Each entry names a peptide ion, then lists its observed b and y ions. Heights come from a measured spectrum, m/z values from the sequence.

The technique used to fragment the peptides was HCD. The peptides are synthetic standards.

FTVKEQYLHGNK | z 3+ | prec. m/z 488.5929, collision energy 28
131.08 97 y2^2
147.11 554 y1
249.12 264 b2
318.18 221 y3
455.24 404 y4
494.75 124 y8^2
558.79 532 y9^2
568.32 203 y5
602.31 116 b10^2
608.33 999 y10^2
658.85 670 y11^2
731.38 115 y6
733.39 176 b6
896.45 179 b7

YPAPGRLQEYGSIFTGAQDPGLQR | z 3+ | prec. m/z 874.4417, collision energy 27
175.12 49 y1
261.12 141 b2
285.67 22 y5^2
303.18 41 y2
332.16 123 b3
407.21 17 y7^2
416.26 6 y3
429.21 8 b4
442.24 4 b8^2
442.73 11 y8^2
471.24 11 y9^2
473.28 15 y4
486.23 5 b5
506.76 29 b9^2
521.77 58 y10^2
570.34 999 y5
588.30 24 b10^2
595.30 61 y11^2
616.81 51 b11^2
642.34 7 b6
660.32 249 b12^2
685.36 150 y6
695.36 14 y13^2
716.86 115 b13^2
755.42 11 b7
790.40 78 b14^2
805.40 5 y15^2
813.42 151 y7
840.92 52 b15^2
869.43 58 b16^2
869.92 23 y16^2
883.48 29 b8
884.46 123 y8
904.95 35 b17^2
941.48 430 y9
968.98 16 b18^2
1012.52 61 b9
1026.49 59 b19^2
1042.53 350 y10
1097.06 8 y20^2
1145.58 133 y21^2
1175.58 34 b10
1181.10 72 y22^2
1189.60 269 y11
1229.63 21 y23^2
1232.61 37 b11
1319.64 79 b12
1389.71 9 y13
1432.72 105 b13
1446.73 12 y14
1579.79 43 b14
1808.90 5 b17

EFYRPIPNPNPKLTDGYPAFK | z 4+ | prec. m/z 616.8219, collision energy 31
147.11 328 y1
183.11 37 y3^2
231.64 233 y4^2
277.12 78 b2
294.18 308 y2
365.22 86 y3
452.24 26 b7^2
462.27 966 y4
483.26 250 y13^3
509.26 36 b8^2
553.62 181 y15^3
570.31 95 y10^2
596.28 108 b4
618.83 772 y11^2
625.33 70 y5
663.34 31 b11^2
675.86 223 y12^2
682.36 383 y6
693.34 100 b5
724.37 999 b19^3
724.38 999 y13^2
730.06 253 y19^3
773.39 95 b20^3
779.08 34 y20^3
781.40 166 y14^2
783.92 30 b13^2
797.38 216 y7
806.42 469 b6
829.93 398 y15^2
898.43 349 y8
903.47 56 b7
920.47 60 b16^2
1011.51 311 y9
1017.52 199 b8
1236.66 230 y11
1447.76 39 y13

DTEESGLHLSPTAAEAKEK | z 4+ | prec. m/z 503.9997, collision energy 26
147.11 67 y1
217.08 673 b2
238.15 70 y4^2
276.16 70 y2
302.67 59 y5^2
338.19 288 y6^2
346.12 83 b3
373.71 163 y7^2
404.25 83 y3
427.90 75 y12^3
472.76 400 y9^2
475.29 234 y4
484.60 185 y14^3
513.61 715 y15^3
516.27 171 y10^2
535.24 15 b10^2
556.62 853 y16^3
572.81 141 y11^2
599.64 999 y17^3
604.33 482 y5
622.96 17 b18^3
633.32 65 y18^3
641.34 197 y12^2
669.81 16 b13^2
675.37 520 y6
726.40 104 y14^2
746.40 387 y7
769.91 358 y15^2
834.43 64 y16^2
847.45 126 y8
944.50 142 y9
1031.54 63 y10
1144.62 14 y11

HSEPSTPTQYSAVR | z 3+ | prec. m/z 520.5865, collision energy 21
175.12 51 y1
225.10 19 b2
274.19 33 y2
298.16 58 y5^2
345.22 73 y3
354.14 68 b3
362.19 82 y6^2
368.67 39 b7^2
419.19 104 b8^2
432.26 329 y4
461.24 999 y8^2
483.22 49 b9^2
511.77 175 y9^2
538.23 87 b5
564.75 75 b10^2
595.32 554 y5
639.27 779 b6
723.38 306 y6
824.43 111 y7
837.37 77 b8
921.48 157 y8
965.43 104 b9

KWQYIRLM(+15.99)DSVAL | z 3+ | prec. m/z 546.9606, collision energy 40
132.10 999 y1
203.14 399 y2
315.18 70 b2
438.25 42 b6^2
443.24 74 b3
494.79 38 b7^2
568.31 42 b8^2
606.30 30 b4
625.82 149 b9^2
669.34 131 b10^2
719.39 35 b5
875.49 19 b6

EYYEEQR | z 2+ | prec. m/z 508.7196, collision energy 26
175.12 125 y1
281.14 4 y4^2
293.11 419 b2
303.18 340 y2
362.67 476 y5^2
432.22 738 y3
444.20 41 y6^2
456.18 17 b3
561.26 999 y4
585.22 5 b4
724.33 981 y5
887.39 39 y6

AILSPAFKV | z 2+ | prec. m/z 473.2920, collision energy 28
118.09 30 y1
185.13 666 b2
246.18 163 y2
281.17 153 y5^2
298.21 119 b3
385.24 62 b4
393.25 98 y3
464.29 54 y4
561.34 635 y5
648.37 534 y6
761.46 999 y7
874.54 11 y8